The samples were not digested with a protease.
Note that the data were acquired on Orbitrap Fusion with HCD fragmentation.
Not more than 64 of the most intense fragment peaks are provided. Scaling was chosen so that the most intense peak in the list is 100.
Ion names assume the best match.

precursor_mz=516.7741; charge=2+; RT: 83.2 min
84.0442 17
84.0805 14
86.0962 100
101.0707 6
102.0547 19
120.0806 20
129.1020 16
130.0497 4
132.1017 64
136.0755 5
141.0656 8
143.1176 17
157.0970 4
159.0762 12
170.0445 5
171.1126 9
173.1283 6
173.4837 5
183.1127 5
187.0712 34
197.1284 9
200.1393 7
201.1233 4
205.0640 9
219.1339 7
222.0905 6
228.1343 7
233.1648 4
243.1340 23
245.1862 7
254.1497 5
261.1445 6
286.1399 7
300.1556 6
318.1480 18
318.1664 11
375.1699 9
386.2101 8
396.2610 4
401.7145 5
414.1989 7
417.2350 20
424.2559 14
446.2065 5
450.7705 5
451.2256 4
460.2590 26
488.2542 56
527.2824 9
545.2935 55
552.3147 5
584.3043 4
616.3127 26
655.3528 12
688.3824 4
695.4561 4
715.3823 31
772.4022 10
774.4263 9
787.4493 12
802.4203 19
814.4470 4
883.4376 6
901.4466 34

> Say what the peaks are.
132.1017 y1 +L, 261.1445 y2 +E, 318.1664 y3 +G, 417.2350 y4 +V, 545.2935 y5 +Q, 171.1126 b2 +GL, 318.1480 b3 +M[+15.9949], 375.1699 b4 +G, 488.2542 b5 +L, 616.3127 b6 +Q, 715.3823 b7 +V, 772.4022 b8 +G, 901.4466 b9 +E, 243.1340 y2-H2O, 300.1556 y3-H2O, 527.2824 y5-H2O, 254.1497 b3-CH4SO, 424.2559 b5-CH4SO, 552.3147 b6-CH4SO, 883.4376 b9-H2O, 143.1176 a2, 460.2590 a5, 129.1020 int(VG-CO), 157.0970 int(VG), 159.0762 int(GE-CO), 187.0712 int(GE), 200.1393 int(QV-CO), 205.0640 int(M[+15.9949]G), 228.1343 int(QV), 286.1399 int(VGE), 414.1989 int(QVGE), 446.2065 int(M[+15.9949]GLQ), 84.0442 immonium E-H2O, 86.0962 immonium L/I, 101.0707 immonium Q, 102.0547 immonium E

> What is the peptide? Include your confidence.
GLM[+15.9949]GLQVGEL - secure, 99%